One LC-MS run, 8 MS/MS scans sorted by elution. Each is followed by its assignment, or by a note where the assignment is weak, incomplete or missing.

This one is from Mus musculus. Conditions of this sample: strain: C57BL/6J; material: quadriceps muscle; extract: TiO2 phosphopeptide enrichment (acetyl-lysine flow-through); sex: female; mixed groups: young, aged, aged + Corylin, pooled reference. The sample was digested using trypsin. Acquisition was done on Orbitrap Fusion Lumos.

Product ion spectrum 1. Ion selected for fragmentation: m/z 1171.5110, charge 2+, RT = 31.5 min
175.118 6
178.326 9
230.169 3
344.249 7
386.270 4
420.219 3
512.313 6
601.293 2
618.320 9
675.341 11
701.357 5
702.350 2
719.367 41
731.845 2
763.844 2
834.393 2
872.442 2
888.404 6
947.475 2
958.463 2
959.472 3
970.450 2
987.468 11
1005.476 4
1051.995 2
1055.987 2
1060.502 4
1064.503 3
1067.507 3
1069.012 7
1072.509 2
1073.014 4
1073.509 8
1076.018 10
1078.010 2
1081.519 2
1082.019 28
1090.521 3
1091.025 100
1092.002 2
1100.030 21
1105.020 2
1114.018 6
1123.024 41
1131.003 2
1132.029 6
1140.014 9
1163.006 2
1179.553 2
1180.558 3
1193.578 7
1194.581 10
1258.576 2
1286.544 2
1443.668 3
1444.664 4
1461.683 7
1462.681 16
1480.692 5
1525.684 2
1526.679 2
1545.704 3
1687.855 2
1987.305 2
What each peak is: 175.118 y1 +R | 420.219 y4 +SAS | 618.320 y6 +PT | 719.367 y7 +T | 834.393 y8 +D | 947.475 y9 +L | 386.270 b1 +[+229.1629]-R | 601.293 y6-17 | 701.357 y7-18 | 1193.578 y11-64 | 512.313 b3-98 | 872.442 b7-98 | 987.468 b8-98 | 1525.684 b12-98 | 1163.006 precursor-17^2 | 230.169 intact tag | 1194.581 y11-64 isotope | 1526.679 b12-98 isotope
Candidate: [+229.1629]-RGS[+79.9663]GSSEDM[+15.9949]YLDTPTSASR - 0.60; else [+229.1629]-RGSGSS[+79.9663]EDM[+15.9949]YLDTPTSASR - 0.15; else [+229.1629]-RGSGS[+79.9663]SEDM[+15.9949]YLDTPTSASR - 0.15
Taxon: Mus musculus

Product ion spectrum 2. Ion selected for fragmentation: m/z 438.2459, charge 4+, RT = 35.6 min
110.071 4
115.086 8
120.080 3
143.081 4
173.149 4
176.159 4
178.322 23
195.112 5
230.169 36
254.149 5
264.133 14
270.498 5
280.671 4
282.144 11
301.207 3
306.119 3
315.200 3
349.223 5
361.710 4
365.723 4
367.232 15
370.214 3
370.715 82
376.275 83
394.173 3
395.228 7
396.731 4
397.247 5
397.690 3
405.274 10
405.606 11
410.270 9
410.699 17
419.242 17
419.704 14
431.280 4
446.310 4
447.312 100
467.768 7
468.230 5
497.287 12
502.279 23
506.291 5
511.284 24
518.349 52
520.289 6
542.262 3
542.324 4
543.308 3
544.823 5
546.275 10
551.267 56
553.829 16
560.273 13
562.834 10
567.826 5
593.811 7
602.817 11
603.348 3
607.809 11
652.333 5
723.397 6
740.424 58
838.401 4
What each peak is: 376.275 y1 +K[+229.1629] | 447.312 y2 +A | 518.349 y3 +A | 280.671 b3^2 +[+229.1629]-SRS | 838.401 b5 +PT[+79.9663] | 419.704 b5^2 | 468.230 b6^2 +P | 560.273 b8^2 +PS | 652.333 b10^2 +IA | 542.324 b3-18 | 543.308 b3-17 | 740.424 b5-98 | 370.715 b5-98^2 | 410.699 b5-18^2 | 419.242 b6-98^2 | 467.768 b7-98^2 | 511.284 b8-98^2 | 551.267 b8-18^2 | 567.826 b9-98^2 | 607.809 b9-18^2 | 603.348 b10-98^2 | 115.086 int(AA-28) | 143.081 int(AA) | 195.112 int(PP) | 264.133 int(PPS-18) | 282.144 int(PPS) | 395.228 int(PPSI) | 230.169 intact tag
Candidate: [+229.1629]-SRSPT[+79.9663]PPSIAAK[+229.1629] - 0.95
Modifications: a TMT 6/10/11-plex tag on the N-terminus, phosphorylation on T5 and a TMT 6/10/11-plex tag on K12
Taxon: Mus musculus
Residues whose order the peaks leave open: S1-S3, P4-T5, P7-S8

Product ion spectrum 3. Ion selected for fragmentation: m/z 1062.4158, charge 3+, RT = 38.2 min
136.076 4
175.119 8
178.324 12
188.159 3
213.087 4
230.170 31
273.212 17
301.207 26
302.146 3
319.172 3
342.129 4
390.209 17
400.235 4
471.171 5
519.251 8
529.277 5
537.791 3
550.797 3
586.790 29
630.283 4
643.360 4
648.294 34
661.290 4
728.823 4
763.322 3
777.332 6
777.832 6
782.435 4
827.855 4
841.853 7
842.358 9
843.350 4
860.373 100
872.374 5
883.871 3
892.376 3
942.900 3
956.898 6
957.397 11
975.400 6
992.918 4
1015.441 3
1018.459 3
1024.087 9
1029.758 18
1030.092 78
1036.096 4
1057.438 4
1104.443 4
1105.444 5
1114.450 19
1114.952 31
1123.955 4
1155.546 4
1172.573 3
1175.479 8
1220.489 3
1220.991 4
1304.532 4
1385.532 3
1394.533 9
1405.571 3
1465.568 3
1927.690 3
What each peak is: 175.119 y1 +R | 319.172 y3 +GS | 390.209 y4 +A | 519.251 y5 +E | 648.294 y6 +E | 763.322 y7 +D | 860.373 y8 +P | 975.400 y9 +D | 1104.443 y10 +E | 1175.479 y11 +A | 1304.532 y12 +E | 1405.571 y13 +T | 301.207 b1 +[+229.1629]-A | 643.360 b5 | 400.235 b6^2 +R | 529.277 b8^2 +EE | 1172.573 b9 +D | 586.790 b9^2 | 661.290 b10^2 +C[+45.9877] | 302.146 y3-17 | 630.283 y6-18 | 842.358 y8-18 | 843.350 y8-17 | 957.397 y9-18 | 782.435 b6-17 | 1155.546 b9-17 | 777.332 b12-98^2 | 841.853 b13-98^2 | 892.376 b14-98^2 | 956.898 b15-98^2 | 1114.450 b18-98^2 | 1220.489 b20-98^2 | 273.212 a1 | 1029.758 precursor-98^3 | 213.087 int(DP) | 342.129 int(EDP) | 471.171 int(PDEE) | 136.076 immonium Y | 230.170 intact tag | 777.832 b12-98^2 isotope | 1105.444 y10 isotope | 1114.952 b18-98^2 isotope | 1220.991 b20-98^2 isotope
Candidate: [+229.1629]-APSSAREEDC[+45.9877]YS[+79.9663]ETEAEDPDEEAGSR - 0.99
Modifications: a TMT 6/10/11-plex tag on the N-terminus, methylthio (MMTS) blocking on C10 and phosphorylation on S12
Taxon: Mus musculus
Residues whose order the peaks leave open: P2-A5, Y11-E13, G24-S25

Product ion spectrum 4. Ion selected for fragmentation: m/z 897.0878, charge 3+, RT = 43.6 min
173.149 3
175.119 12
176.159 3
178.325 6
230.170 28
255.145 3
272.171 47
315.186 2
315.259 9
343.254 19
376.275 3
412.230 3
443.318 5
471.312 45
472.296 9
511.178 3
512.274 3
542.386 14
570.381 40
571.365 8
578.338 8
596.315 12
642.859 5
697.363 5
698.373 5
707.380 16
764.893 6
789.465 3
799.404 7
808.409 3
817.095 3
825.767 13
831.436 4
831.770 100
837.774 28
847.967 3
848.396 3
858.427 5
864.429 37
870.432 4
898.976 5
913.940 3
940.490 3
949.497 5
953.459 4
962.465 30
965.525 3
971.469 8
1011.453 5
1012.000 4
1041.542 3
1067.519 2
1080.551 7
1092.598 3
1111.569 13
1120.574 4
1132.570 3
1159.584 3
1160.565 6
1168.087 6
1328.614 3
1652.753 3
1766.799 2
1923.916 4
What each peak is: 175.119 y1 +R | 272.171 y2 +P | 343.254 b1 +[+229.1629]-L | 471.312 b2 +Q | 570.381 b3 +V | 255.145 y2-17 | 412.230 y4-98 | 596.315 y6-98 | 697.363 y7-98 | 578.338 y9-98^2 | 642.859 y10-98^2 | 707.380 y11-98^2 | 764.893 y12-98^2 | 848.396 y13-98^2 | 1011.453 y17-98^2 | 965.525 b8-98 | 1080.551 b9-98 | 898.976 b13-98^2 | 949.497 b14-98^2 | 1041.542 b16-98^2 | 1160.565 b18-98^2 | 315.259 a1 | 443.318 a2 | 542.386 a3 | 864.429 precursor-98^3 | 230.170 intact tag
Candidate: [+229.1629]-LQVPGGDS[+79.9663]DEETK[+229.1629]TPSAS[+79.9663]PR - 0.98
Modifications: a TMT 6/10/11-plex tag on the N-terminus, phosphorylation on S8, a TMT 6/10/11-plex tag on K13 and phosphorylation on S18
Taxon: Mus musculus
Residues whose order the peaks leave open: P4-S18

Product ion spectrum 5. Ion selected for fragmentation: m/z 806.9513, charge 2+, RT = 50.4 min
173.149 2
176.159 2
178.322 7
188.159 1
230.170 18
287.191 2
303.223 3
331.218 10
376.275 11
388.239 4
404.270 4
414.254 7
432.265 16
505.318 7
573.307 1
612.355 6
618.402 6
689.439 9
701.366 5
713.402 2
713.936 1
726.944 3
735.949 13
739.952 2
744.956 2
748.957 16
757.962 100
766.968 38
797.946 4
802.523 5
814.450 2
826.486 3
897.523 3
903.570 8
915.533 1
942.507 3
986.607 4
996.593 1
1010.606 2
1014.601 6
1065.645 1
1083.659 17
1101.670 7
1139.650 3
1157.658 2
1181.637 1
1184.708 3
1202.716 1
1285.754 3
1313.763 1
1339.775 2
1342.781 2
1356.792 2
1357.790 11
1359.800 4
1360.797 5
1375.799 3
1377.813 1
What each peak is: 376.275 y1 +K[+229.1629] | 505.318 y2 +E | 618.402 y3 +L | 689.439 y4 +A | 802.523 y5 +L | 903.570 y6 +T | 1181.637 y8 +PT[+79.9663] | 331.218 b1 +[+229.1629]-T | 432.265 b2 +T | 986.607 y7-98 | 1083.659 y8-98 | 1184.708 y9-98 | 414.254 b2-18 | 612.355 b4-98 | 713.402 b5-98 | 826.486 b6-98 | 897.523 b7-98 | 1010.606 b8-98 | 1139.650 b9-98 | 303.223 a1 | 404.270 a2 | 757.962 precursor-98^2 | 797.946 precursor-18^2 | 230.170 intact tag
Candidate: [+229.1629]-TTPT[+79.9663]TLALEK[+229.1629] - 0.95
Modifications: a TMT 6/10/11-plex tag on the N-terminus, phosphorylation on T4 and a TMT 6/10/11-plex tag on K10
Taxon: Mus musculus
Residues whose order the peaks leave open: P3-T4

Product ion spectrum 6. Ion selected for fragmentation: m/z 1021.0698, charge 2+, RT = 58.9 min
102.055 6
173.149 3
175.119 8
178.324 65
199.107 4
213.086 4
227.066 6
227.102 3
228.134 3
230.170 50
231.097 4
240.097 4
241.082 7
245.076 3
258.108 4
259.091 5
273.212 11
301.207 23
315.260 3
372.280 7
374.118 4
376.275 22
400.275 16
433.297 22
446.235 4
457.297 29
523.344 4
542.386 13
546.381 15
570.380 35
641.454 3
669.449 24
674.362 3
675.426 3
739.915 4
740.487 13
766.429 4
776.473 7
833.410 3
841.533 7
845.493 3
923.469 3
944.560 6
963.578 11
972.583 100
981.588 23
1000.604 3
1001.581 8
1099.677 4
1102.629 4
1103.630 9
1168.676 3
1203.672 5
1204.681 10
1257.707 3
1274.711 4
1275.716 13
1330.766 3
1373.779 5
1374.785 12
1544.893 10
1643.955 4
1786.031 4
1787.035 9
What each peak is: 376.275 y1 +K[+229.1629] | 433.297 y2 +G | 546.381 y3 +I | 675.426 y4 +E | 776.473 y5 +T | 301.207 b1 +[+229.1629]-A | 400.275 b2 +V | 457.297 b3 +G | 570.380 b4 +I | 669.449 b5 +V | 740.487 b6 +A | 841.533 b7 +T | 845.493 y6-98 | 944.560 y7-98 | 1001.581 y8-98 | 1102.629 y9-98 | 1203.672 y10-98 | 1274.711 y11-98 | 1373.779 y12-98 | 981.588 b9-18 | 273.212 a1 | 372.280 a2 | 542.386 a4 | 641.454 a5 | 213.086 int(TE-18) | 231.097 int(TE) | 102.055 immonium E | 230.170 intact tag
Candidate: [+229.1629]-AVGIVATTGVS[+79.9663]TEIGK[+229.1629] - 0.98
Modifications: a TMT 6/10/11-plex tag on the N-terminus, phosphorylation on S11 and a TMT 6/10/11-plex tag on K16
Taxon: Mus musculus
Residues whose order the peaks leave open: T8-S11

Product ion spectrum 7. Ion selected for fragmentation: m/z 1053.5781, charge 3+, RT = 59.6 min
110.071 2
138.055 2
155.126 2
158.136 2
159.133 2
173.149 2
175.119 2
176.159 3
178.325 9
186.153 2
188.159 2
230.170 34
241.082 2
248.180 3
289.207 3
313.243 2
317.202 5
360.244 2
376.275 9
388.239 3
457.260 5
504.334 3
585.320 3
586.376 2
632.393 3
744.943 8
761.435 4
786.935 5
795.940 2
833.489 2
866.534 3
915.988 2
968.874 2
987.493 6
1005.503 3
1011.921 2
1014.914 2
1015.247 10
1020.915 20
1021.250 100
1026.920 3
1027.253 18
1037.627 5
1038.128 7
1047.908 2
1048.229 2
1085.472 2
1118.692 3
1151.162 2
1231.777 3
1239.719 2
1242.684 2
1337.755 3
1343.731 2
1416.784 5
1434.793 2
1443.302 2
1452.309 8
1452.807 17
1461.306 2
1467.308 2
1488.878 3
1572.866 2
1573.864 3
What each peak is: 376.275 y1 +K[+229.1629] | 504.334 y2 +Q | 632.393 y3 +Q | 761.435 y4 +E | 1118.692 y5 +K[+229.1629] | 1231.777 y6 +L | 1488.878 y8 +QE | 744.943 y8^2 | 1037.627 y11^2 +K[+229.1629]LD | 317.202 b1 +[+229.1629]-S | 388.239 b2 +A | 1085.472 b8 | 457.260 b3-98 | 585.320 b4-98 | 987.493 b8-98 | 1572.866 b11-98 | 786.935 b11-98^2 | 289.207 a1 | 360.244 a2 | 1020.915 precursor-98^3 | 1047.908 precursor-17^3 | 586.376 int(LDK[+229.1629]) | 230.170 intact tag | 1038.128 y11^2 isotope | 1573.864 b11-98 isotope
Candidate: [+229.1629]-SAS[+79.9663]QSSLDK[+229.1629]LDQELK[+229.1629]EQQK[+229.1629] - 0.85; else [+229.1629]-SASQS[+79.9663]SLDK[+229.1629]LDQELK[+229.1629]EQQK[+229.1629] - 0.10; else [+229.1629]-SASQSS[+79.9663]LDK[+229.1629]LDQELK[+229.1629]EQQK[+229.1629] - 0.05
Modifications: a TMT 6/10/11-plex tag on the N-terminus, phosphorylation on S3, a TMT 6/10/11-plex tag on K9, a TMT 6/10/11-plex tag on K15 and a TMT 6/10/11-plex tag on K19
Taxon: Mus musculus
Residues whose order the peaks leave open: S3-D8, K9-D11, Q12-E13

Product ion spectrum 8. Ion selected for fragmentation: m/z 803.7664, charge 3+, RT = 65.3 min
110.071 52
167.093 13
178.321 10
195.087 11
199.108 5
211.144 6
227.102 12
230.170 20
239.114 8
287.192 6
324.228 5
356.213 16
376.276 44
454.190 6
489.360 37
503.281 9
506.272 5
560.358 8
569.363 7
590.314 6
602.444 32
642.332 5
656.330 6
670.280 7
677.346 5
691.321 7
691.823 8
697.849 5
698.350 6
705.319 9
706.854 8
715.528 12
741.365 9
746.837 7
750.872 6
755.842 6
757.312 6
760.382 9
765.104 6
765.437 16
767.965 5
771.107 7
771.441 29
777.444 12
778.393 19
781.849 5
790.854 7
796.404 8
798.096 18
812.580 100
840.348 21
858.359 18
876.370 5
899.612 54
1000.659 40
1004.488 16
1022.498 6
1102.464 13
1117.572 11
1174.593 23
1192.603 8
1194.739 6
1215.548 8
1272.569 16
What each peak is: 376.276 y1 +K[+229.1629] | 489.360 y2 +L | 602.444 y3 +L | 715.528 y4 +L | 812.580 y5 +P | 899.612 y6 +S | 1000.659 y7 +T | 569.363 y8^2 +H | 1194.739 y9 +G | 287.192 b1 +[+229.1629]-G | 454.190 b2 +S[+79.9663] | 876.370 b6 | 1102.464 b8 +PE | 1215.548 b9 +L | 1272.569 b10 +G | 705.319 b11^2 +H | 755.842 b12^2 +T | 560.358 y8-18^2 | 356.213 b2-98 | 503.281 b3-98 | 590.314 b4-98 | 670.280 b4-18 | 677.346 b5-98 | 757.312 b5-18 | 778.393 b6-98 | 858.359 b6-18 | 1004.488 b8-98 | 1117.572 b9-98 | 1174.593 b10-98 | 656.330 b11-98^2 | 706.854 b12-98^2 | 746.837 b12-18^2 | 771.107 precursor-98^3 | 798.096 precursor-17^3 | 167.093 int(GH-28) | 195.087 int(GH) | 199.108 int(TP) | 211.144 int(PL) | 227.102 int(PE) | 239.114 int(HT) | 324.228 int(PLL) | 110.071 immonium H | 230.170 intact tag
Candidate: [+229.1629]-GS[+79.9663]FSSTPELGHTSPLLLK[+229.1629] - 0.99
Modifications: a TMT 6/10/11-plex tag on the N-terminus, phosphorylation on S2 and a TMT 6/10/11-plex tag on K18
Taxon: Mus musculus
Residues whose order the peaks leave open: F3-T6, P7-E8